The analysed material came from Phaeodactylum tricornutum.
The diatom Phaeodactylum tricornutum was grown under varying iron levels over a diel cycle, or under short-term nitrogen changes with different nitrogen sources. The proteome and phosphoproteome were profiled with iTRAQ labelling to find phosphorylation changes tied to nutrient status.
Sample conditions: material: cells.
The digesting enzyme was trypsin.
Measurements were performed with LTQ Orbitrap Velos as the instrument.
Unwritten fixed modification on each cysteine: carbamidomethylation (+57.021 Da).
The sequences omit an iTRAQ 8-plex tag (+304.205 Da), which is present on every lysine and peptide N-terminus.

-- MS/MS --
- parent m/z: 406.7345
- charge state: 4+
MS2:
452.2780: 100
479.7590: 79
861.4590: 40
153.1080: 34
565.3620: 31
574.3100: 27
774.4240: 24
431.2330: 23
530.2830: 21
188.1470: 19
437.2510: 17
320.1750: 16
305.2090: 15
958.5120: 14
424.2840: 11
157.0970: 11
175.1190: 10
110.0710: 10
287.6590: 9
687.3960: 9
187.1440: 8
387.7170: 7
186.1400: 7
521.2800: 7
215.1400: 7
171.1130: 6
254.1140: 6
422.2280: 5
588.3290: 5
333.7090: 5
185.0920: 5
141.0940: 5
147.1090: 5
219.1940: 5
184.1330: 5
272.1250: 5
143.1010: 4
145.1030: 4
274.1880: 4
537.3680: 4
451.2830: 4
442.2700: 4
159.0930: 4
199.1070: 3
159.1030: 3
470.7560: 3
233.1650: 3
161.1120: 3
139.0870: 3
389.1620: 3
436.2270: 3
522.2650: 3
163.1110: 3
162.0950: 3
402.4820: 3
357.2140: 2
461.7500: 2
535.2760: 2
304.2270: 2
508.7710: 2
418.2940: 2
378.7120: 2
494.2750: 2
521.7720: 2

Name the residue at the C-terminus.
It is arginine (R).

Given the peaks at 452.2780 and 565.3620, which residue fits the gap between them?
Difference 113.0840, in line with leucine or isoleucine (L/I) (residue mass 113.0841).

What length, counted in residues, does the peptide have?
Residue count: 11.

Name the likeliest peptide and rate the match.
FITPSSLHYVR
Match confidence: 99%

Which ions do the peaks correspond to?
{"110.0710": "Imm-H", "157.0970": "internal-PS-CO", "171.1130": "internal-TP-CO", "175.1190": "y1", "185.0920": "internal-PS", "187.1440": "internal-IT-CO", "199.1070": "internal-TP", "215.1400": "internal-IT", "254.1140": "internal-PSS-H2O", "272.1250": "internal-PSS", "274.1880": "y2", "287.6590": "y4++", "320.1750": "y8+++", "378.7120": "y6-H2O++", "387.7170": "y6++", "402.4820": "prec-NH3++++", "422.2280": "y7-H2O++", "424.2840": "a1", "431.2330": "y7++", "437.2510": "y3", "452.2780": "b1", "470.7560": "y8-H2O++", "479.7590": "y8++", "521.2800": "y9-H2O++", "521.7720": "y9-NH3++", "522.2650": "internal-PSSLH", "530.2830": "y9++", "537.3680": "a2", "565.3620": "b2", "574.3100": "y4", "687.3960": "y5", "774.4240": "y6", "861.4590": "y7", "958.5120": "y8"}

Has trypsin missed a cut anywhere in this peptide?
The peptide contains none.